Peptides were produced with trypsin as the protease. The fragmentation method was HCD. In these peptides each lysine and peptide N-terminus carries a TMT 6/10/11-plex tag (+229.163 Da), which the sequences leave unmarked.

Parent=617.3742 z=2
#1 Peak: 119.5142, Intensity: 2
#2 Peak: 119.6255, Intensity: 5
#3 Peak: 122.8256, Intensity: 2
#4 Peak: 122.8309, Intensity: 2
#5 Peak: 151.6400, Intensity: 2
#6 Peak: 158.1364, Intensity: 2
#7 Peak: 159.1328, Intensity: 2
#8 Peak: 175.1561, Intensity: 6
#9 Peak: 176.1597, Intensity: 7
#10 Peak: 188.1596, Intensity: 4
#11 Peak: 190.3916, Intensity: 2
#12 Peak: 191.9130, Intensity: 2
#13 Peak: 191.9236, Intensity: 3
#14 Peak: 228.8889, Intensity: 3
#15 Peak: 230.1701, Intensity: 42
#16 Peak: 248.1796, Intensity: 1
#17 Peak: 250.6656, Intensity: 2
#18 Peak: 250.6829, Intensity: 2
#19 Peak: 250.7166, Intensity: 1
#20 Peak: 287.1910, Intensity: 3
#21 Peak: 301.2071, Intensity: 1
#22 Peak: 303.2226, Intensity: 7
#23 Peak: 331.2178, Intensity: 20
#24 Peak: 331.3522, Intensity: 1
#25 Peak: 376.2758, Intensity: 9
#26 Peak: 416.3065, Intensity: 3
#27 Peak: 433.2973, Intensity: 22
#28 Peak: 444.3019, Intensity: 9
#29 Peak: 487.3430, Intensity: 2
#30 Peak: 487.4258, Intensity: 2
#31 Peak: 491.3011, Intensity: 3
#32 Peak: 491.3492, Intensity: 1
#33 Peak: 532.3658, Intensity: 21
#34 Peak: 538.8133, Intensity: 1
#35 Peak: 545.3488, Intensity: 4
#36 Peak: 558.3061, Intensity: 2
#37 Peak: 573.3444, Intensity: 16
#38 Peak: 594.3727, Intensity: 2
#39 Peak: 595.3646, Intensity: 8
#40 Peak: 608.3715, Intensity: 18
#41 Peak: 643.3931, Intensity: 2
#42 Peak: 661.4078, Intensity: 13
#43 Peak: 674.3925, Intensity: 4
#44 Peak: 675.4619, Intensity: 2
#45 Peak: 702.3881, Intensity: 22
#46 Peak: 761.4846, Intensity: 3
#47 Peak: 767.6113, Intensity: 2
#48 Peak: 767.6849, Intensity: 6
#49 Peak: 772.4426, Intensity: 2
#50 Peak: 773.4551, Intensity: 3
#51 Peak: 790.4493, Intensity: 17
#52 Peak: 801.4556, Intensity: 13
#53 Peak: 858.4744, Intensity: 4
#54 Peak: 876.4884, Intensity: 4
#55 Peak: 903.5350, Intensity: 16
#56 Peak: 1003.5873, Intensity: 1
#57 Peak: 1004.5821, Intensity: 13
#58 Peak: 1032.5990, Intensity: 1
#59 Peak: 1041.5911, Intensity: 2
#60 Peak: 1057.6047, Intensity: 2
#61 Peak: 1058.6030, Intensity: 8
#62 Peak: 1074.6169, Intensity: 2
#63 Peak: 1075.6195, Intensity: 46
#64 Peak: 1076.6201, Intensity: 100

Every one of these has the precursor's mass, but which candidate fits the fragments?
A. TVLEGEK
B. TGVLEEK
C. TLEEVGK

Best fit: C
Matching b and y ions: 4 for A, 4 for B and 12 for C.

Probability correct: 99%
Assigned peaks:
230.1701,whole tag
303.2226,a1
331.2178,b1
376.2758,y1
416.3065,a2
433.2973,y2
444.3019,b2
532.3658,y3
545.3488,a3
573.3444,b3
608.3715,precursor-H2O²⁺
643.3931,y4-H2O
661.4078,y4
674.3925,a4
702.3881,b4
772.4426,y5-H2O
773.4551,a5
790.4493,y5
801.4556,b5
858.4744,b6
903.5350,y6